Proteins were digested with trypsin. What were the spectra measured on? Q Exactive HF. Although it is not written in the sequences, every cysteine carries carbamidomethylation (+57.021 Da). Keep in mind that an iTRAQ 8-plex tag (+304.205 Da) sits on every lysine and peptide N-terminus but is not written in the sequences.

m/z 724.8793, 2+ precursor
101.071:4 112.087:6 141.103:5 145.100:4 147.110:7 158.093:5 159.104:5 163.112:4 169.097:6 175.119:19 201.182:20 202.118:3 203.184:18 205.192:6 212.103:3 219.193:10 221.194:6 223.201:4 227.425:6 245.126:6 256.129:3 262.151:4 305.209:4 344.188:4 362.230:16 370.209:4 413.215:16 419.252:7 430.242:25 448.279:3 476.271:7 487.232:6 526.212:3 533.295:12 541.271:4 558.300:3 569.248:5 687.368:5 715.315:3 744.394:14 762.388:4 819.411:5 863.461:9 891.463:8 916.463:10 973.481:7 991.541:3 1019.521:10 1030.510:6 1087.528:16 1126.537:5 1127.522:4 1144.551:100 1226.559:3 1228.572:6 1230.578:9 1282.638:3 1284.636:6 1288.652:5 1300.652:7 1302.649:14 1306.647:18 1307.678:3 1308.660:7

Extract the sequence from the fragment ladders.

At charge 2+, a precursor m/z of 724.8793 gives a neutral mass of 1447.744 Da.

y-ion series, C-terminus onward, starting at 19.018 (water plus a proton):
y1 175.119: +156.101 = R
y2 262.151: +87.032 = S
y4 430.242: +168.091 = tentatively A + P, order unknown
y5 558.300: +128.058 = Q
y7 762.388: +204.088 = tentatively F + G, order unknown
y8 819.411: +57.023 = G
y9 916.463: +97.052 = P
y10 973.481: +57.018 = G
y11 1030.510: +57.029 = G
y12 1087.528: +57.018 = G
The last y ion falls 361.22 short of MH+, which corresponds to G with the terminal +304.21

b fragments, read from the N-terminus, starting with one proton (1.007):
b1 362.230: +361.223 = G with the terminal +304.21
b2 419.252: +57.022 = G
b3 476.271: +57.019 = G
b4 533.295: +57.024 = G
b6 687.368: +154.073 = tentatively G + P, order unknown
b7 744.394: +57.026 = G
b8 891.463: +147.069 = F
b9 1019.521: +128.058 = Q

Putting the steps together: GGGGPGGFQ[168.091]SR. This is not a full sequence.

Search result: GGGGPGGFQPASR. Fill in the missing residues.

168.091 = PA (calculated 168.090)
The peptide's calculated mass is 1447.747 Da.

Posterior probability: 0.99
Peak assignments: 101.071 is immonium Q, 112.087 is immonium R-NH3, 158.093 is y(1)-NH3, 175.119 is y(1), 212.103 is GGP internal, 245.126 is y(2)-NH3, 256.129 is PAS internal, 262.151 is y(2), 362.230 is b(1), 413.215 is y(4)-NH3, 419.252 is b(2), 430.242 is y(4), 448.279 is a(3), 476.271 is b(3), 487.232 is PGGFQ internal, 533.295 is b(4), 541.271 is y(5)-NH3, 558.300 is y(5), 687.368 is b(6), 744.394 is b(7), 762.388 is y(7), 819.411 is y(8), 891.463 is b(8), 916.463 is y(9), 973.481 is y(10), 1019.521 is b(9), 1030.510 is y(11), 1087.528 is y(12)